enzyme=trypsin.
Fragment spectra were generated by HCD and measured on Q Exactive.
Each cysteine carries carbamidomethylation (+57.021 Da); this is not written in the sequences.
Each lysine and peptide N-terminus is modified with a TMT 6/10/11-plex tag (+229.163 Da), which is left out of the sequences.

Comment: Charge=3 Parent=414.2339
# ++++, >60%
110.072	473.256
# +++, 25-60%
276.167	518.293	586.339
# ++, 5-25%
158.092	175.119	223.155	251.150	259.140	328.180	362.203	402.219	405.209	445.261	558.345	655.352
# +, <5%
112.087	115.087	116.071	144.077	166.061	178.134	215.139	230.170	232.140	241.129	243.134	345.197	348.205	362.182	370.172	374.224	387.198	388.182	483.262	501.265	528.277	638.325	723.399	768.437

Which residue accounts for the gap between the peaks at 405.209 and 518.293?
For a gap of 113.084, the match is leucine or isoleucine (L/I), with residue mass 113.084.

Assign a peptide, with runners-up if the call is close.
1. DGALHLETR | 0.99

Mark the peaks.
m/z 110.072: imm(H)
m/z 112.087: imm(R-NH3)
m/z 158.092: y1-NH3
m/z 175.119: y1
m/z 215.139: int LE-CO
m/z 223.155: int LH-CO
m/z 230.170: whole tag
m/z 243.134: int LE
m/z 251.150: int LH
m/z 259.140: y2-NH3
m/z 276.167: y2
m/z 328.180: y5++
m/z 345.197: b1
m/z 362.203: b5++
m/z 374.224: a2
m/z 387.198: y3-H2O
m/z 388.182: y3-NH3
m/z 402.219: b2
m/z 405.209: y3
m/z 445.261: a3
m/z 473.256: b3
m/z 483.262: b7++
m/z 501.265: y4-NH3
m/z 518.293: y4
m/z 558.345: a4
m/z 586.339: b4
m/z 638.325: y5-NH3
m/z 655.352: y5
m/z 723.399: b5
m/z 768.437: y6

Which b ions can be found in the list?
b1, b2, b3, b4, b5 and b7.

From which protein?
Complement component receptor 1-like protein (Cr2, D3Z9F7), residues 1386 to 1394.

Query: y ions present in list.
y1, y2, y3, y4, y5 and y6.